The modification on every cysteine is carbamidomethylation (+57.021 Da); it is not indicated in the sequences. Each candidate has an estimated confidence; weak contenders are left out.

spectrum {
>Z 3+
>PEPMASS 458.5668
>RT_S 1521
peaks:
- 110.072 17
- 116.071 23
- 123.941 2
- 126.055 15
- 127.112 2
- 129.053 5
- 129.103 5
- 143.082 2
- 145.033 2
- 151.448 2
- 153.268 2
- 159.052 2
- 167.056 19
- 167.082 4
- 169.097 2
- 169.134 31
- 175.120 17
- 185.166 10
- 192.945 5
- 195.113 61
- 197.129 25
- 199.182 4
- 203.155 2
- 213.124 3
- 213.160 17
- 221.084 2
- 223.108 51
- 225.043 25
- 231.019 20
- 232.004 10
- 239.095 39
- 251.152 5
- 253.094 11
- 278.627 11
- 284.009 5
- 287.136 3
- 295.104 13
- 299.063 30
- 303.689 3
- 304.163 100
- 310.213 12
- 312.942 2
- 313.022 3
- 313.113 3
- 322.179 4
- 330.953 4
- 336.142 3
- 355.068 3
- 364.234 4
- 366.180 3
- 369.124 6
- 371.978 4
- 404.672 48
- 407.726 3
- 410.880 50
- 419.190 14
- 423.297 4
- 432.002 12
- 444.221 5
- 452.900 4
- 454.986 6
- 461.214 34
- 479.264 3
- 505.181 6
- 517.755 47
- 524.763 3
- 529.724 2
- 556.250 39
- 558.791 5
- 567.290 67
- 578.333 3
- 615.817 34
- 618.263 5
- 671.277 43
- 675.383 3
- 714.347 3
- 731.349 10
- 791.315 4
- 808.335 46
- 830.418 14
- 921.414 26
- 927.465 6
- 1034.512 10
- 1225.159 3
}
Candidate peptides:
1. [+42.0106]-TPVLLHDHDER (prob. 99%)
Modified residues: acetylation on the N-terminus
Theoretical neutral mass: 1372.6735 Da
Precursor error: +3.7 ppm
Intensity explained: 68%
From protein: Aminoacylase-1 (ACY1, Q03154)
Position in protein: 368-378
Species: Homo sapiens
Measured neutral mass: 1372.679 Da
Explained peaks: 110.072 -> imm(H), 116.071 -> a(1), 169.134 -> int PV-CO, 175.120 -> y(1), 185.166 -> int VL-CO, 197.129 -> int PV, 213.124 -> a(2), 213.160 -> int VL, 223.108 -> b(2)-H2O, 251.152 -> int LH, 253.094 -> int HD, 278.627 -> y(4)²⁺, 287.136 -> y(2)-NH3, 304.163 -> y(2), 310.213 -> int PVL, 322.179 -> b(3)-H2O, 336.142 -> y(5)²⁺, 364.234 -> int LLH, 366.180 -> int LHD, 404.672 -> y(6)²⁺, 410.880 -> y(10)³⁺, 419.190 -> y(3), 423.297 -> int PVLL, 461.214 -> y(7)²⁺, 479.264 -> int LLHD, 505.181 -> int HDHD, 517.755 -> y(8)²⁺, 556.250 -> y(4), 567.290 -> y(9)²⁺, 615.817 -> y(10)²⁺, 671.277 -> y(5), 675.383 -> int PVLLHD, 791.315 -> y(6)-NH3, 808.335 -> y(6), 921.414 -> y(7), 1034.512 -> y(8)

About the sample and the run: Sample origin: Homo sapiens. Enzymatic digestion was performed using trypsin. Acquired with HCD fragmentation.